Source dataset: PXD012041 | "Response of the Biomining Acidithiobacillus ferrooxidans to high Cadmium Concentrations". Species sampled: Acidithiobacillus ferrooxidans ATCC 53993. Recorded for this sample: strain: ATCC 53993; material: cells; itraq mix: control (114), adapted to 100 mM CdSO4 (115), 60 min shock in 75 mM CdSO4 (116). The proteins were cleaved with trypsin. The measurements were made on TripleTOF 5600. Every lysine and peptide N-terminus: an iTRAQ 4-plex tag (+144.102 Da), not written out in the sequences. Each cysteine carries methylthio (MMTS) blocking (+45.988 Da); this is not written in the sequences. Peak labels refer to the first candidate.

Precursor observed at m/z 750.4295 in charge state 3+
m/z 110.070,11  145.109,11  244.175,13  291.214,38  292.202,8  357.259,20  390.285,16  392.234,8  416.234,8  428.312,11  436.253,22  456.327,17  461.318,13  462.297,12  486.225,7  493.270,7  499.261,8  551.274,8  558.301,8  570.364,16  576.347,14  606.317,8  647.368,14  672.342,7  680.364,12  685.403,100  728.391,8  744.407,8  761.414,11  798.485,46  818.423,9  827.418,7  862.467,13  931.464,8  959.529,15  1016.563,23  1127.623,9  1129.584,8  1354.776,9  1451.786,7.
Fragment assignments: {"291.21": "y1 +K", "390.29": "y2 +V", "461.32": "y3 +A", "576.35": "y4 +D", "761.41": "y6 +NA", "862.47": "y7 +T", "959.53": "y8 +P", "1016.56": "y9 +G", "1451.79": "y13", "244.18": "b1 +V", "357.26": "b2 +L", "456.33": "b3 +V", "570.36": "b4 +N", "685.40": "b5 +D", "798.49": "b6 +L", "744.41": "y6-NH3", "436.25": "internal PPLQ", "145.11": "tag ion"}
Plausible peptides:
1) VLVNDLPPLQGPTNADAVK (confidence 0.99)
Modified residues: only the fixed ones; Molecular formula: C95[13C]6H169N25[15N]2O30; Theoretical neutral mass: 2248.2671 Da; Precursor error: -0.2 ppm; Cleavages seen: 14 of 18; Species: Acidithiobacillus ferrooxidans; Order taken from the database: P7-Q10, N14-A15